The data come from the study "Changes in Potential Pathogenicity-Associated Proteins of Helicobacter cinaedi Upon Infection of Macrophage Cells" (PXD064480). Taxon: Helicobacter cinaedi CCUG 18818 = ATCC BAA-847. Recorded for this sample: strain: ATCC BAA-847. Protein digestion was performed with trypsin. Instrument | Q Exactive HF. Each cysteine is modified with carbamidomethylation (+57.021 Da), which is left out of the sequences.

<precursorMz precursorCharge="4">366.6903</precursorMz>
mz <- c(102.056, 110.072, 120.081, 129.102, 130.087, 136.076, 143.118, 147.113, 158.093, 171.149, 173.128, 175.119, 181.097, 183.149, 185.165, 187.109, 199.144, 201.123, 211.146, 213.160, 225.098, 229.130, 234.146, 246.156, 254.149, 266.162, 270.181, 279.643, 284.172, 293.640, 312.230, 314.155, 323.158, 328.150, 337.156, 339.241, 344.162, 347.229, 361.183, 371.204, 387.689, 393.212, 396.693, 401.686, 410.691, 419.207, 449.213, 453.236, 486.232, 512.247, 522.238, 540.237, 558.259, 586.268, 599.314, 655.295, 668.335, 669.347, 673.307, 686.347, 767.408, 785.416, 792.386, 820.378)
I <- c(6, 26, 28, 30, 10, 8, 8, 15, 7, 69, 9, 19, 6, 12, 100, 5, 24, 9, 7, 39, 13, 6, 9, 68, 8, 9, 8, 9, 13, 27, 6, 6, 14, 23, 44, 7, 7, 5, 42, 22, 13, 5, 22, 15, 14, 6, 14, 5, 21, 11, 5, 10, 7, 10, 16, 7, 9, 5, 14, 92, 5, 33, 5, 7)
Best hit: RYEHSFIGLN(deam)AR
How sure: 99%
Close rivals: none
Modified residues: deamidation on N10; Calculated mass: 1462.7317 Da; Mass error: +0.3 ppm; Cleavages seen: 7 of 11; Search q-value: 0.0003; From protein: Aminotransferase (wlaK, A0AAI8MKR7); Species: Helicobacter cinaedi; Neutral mass: 1462.732 Da; Order not shown by the fragments: R1-E3, I7-L9
Peak annotations:
102.056 → imm(E)
110.072 → imm(H)
120.081 → imm(F)
136.076 → imm(Y)
158.093 → y1-NH3
175.119 → y1
181.097 → y3^2
229.130 → y2-NH3
246.156 → y2
293.640 → b4^2
328.150 → b5-H2O^2
337.156 → b5^2
344.162 → y3-NH3
361.183 → y3
401.686 → b6-H2O^2
410.691 → b6^2
449.213 → b3
586.268 → b4
655.295 → b5-H2O
673.307 → b5
820.378 → b6